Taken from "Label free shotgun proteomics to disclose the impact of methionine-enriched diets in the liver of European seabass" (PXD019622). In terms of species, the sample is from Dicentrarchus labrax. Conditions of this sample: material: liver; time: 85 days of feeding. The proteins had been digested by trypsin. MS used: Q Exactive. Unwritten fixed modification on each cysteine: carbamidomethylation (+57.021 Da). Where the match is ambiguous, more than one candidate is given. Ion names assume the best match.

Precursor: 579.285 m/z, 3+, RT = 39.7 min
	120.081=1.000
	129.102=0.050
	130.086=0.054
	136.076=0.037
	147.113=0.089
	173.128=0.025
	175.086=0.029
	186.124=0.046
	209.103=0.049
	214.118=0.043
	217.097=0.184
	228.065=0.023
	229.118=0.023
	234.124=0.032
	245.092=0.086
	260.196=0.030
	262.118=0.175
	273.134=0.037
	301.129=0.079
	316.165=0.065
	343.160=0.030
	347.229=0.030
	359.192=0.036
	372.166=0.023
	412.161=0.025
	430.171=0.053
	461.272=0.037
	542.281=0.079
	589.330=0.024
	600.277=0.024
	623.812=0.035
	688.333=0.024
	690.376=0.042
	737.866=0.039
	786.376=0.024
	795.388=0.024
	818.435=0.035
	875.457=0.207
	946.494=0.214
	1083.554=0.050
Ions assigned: 147.113 -> y1+ | 260.196 -> y2+ | 347.229 -> y3+ | 461.272 -> y4+ | 589.330 -> y5+ | 690.376 -> y6+ | 818.435 -> y8+ | 875.457 -> y9+ | 946.494 -> y10+ | 1083.554 -> y11+ | 542.281 -> y11++ | 623.812 -> y12++ | 688.333 -> y13++ | 737.866 -> y14++ | 262.118 -> b2+ | 129.102 -> y1-H2O+ | 130.086 -> y1-NH3+ | 245.092 -> b2-NH3+ | 234.124 -> a2+ | 186.124 -> int. NV-CO | 209.103 -> int. HA | 214.118 -> int. NV | 229.118 -> int. VE | 273.134 -> int. YH-CO | 301.129 -> int. YH | 343.160 -> int. NVE | 372.166 -> int. YHA | 412.161 -> int. EYH-H2O | 430.171 -> int. EYH | 120.081 -> imm F | 136.076 -> imm Y
Proposed sequence: FNVEYHAGGATQNSIK (high, 99%)
Calculated mass: 1734.8325 Da
Matched intensity: 86%
Bond coverage: 13 of 15